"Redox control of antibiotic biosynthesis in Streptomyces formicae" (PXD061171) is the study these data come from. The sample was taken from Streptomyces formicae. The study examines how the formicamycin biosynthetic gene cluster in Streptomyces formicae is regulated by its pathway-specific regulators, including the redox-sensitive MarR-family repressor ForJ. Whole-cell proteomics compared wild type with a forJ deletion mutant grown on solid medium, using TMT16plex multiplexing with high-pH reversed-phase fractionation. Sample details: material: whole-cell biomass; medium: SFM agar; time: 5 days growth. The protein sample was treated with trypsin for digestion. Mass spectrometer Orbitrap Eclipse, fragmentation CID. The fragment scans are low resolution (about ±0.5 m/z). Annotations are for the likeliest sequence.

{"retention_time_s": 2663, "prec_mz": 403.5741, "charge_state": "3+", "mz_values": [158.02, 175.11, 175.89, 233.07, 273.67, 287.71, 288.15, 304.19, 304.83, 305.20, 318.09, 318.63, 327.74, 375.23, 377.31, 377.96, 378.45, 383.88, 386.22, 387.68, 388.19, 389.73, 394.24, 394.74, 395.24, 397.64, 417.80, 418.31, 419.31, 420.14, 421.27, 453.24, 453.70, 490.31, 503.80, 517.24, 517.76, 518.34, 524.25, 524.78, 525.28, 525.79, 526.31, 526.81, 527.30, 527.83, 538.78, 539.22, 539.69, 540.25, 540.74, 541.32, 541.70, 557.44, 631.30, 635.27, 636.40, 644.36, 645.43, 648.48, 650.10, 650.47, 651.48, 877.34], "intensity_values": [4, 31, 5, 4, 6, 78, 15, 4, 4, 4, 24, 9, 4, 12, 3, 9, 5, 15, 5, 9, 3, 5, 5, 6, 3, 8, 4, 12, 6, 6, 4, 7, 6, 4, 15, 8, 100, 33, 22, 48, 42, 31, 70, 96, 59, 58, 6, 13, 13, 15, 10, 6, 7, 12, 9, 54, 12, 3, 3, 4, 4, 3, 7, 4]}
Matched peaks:
y1 +R 175.11
y2 +E 304.19
y3 +A 375.23
y5 +PY 635.27
y5^2+ 318.09
b1 +[TMTpro]-L 418.31
b2^2+ +R 287.71
b4^2+ +PY 417.80
b5^2+ +A 453.24
b6^2+ +E 517.76
b2-NH3 557.44
y6-NH3^2+ or y6-H2O^2+ 387.68
y5 M+1 636.40
Candidate peptides:
  [TMTpro]-LRPYAER 95%
Modified residues: a TMTpro tag on the N-terminus
Molecular formula: C48[13C]7H90N14[15N]2O14
Calculated monoisotopic mass: 1207.6998 Da
Precursor mass error: +0.6 ppm
Backbone bonds with an ion: 5 of 6
Protein match: Large ribosomal subunit protein bL17 (rplQ, A0A291QDQ5)
Position in protein: 44-50
Organism: Streptomyces formicae